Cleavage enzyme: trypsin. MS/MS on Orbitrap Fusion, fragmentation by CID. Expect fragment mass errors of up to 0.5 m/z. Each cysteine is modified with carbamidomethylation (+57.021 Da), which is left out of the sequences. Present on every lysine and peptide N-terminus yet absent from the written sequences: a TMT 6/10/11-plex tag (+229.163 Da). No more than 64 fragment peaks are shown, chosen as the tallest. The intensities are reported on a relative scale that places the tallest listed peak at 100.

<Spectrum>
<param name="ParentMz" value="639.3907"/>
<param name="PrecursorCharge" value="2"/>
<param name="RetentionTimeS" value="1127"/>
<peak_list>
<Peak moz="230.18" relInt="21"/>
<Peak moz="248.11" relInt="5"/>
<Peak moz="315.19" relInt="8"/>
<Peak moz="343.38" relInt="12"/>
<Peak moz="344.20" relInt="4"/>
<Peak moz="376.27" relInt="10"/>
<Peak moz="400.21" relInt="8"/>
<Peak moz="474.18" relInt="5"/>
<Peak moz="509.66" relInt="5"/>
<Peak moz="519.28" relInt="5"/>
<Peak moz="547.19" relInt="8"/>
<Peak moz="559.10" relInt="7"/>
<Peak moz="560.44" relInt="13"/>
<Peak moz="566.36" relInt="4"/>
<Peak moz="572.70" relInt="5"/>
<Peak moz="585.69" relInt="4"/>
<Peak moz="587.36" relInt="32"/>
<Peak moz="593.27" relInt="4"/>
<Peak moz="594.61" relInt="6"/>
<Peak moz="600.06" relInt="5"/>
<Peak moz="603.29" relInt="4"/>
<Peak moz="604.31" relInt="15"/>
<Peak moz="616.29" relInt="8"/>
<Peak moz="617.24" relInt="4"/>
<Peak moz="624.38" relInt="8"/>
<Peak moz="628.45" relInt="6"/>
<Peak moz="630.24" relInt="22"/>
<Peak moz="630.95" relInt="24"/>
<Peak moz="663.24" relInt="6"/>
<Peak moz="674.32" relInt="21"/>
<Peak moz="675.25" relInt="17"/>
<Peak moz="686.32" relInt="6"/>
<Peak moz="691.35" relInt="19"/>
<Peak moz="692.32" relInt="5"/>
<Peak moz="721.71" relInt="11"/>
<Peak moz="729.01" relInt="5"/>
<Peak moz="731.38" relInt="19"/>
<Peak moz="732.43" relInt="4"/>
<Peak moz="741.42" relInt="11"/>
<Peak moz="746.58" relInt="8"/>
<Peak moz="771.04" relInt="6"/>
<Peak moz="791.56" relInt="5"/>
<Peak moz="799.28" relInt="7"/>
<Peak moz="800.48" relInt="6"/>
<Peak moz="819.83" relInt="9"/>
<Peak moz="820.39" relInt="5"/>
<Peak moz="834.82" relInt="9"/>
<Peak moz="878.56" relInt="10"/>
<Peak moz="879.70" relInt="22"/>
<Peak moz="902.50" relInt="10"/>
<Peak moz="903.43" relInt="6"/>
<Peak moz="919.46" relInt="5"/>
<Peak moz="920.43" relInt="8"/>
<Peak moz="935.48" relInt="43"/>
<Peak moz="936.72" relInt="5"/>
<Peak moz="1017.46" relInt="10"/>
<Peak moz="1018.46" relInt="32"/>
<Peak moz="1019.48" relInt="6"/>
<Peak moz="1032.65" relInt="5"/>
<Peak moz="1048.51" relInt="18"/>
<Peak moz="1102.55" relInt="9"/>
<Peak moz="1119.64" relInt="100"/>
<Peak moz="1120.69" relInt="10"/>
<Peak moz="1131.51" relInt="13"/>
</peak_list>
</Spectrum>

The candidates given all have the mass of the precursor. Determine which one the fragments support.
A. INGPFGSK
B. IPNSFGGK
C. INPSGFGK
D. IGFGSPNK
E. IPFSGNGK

D. Matches (b and y ions) = 4 for A, 4 for B, 4 for C, 12 for D and 10 for E.

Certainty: secure, 99%
Explained peaks:
315.19: a1
343.38: b1
376.27: y1
400.21: b2
519.28: a3
547.19: b3
587.36: y3
604.31: b4
630.24: prec-H2O++
674.32: y4
691.35: b5
692.32: b5 isotope
731.38: y5
732.43: y5 isotope
878.56: y6
902.50: b7
903.43: b7 isotope
935.48: y7